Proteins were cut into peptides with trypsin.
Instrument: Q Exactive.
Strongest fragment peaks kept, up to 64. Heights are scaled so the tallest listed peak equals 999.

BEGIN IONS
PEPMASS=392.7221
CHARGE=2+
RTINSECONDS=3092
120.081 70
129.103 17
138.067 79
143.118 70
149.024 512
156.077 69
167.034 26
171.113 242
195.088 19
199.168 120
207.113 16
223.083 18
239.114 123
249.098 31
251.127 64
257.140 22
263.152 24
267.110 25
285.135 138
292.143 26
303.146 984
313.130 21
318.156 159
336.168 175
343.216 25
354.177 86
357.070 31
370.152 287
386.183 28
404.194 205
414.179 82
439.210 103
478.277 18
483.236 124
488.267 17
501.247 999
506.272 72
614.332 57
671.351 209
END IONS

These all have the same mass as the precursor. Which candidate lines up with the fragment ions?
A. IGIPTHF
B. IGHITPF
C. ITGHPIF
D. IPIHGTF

A; IGIPTHF. Compare the matched b and y ions: 7 for A, 3 for B, 3 for C and 1 for D.

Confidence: high
Marked peaks: F immonium (120.08), a2 (143.12), b2 (171.11), int TH (239.11), y4 2+ (251.13), y2-H2O (285.14), y2 (303.15), int PTH-H2O (318.16), int PTH (336.17), y3-H2O (386.18), y3 (404.19), y4-H2O (483.24), y4 (501.25), y5 (614.33), y6 (671.35)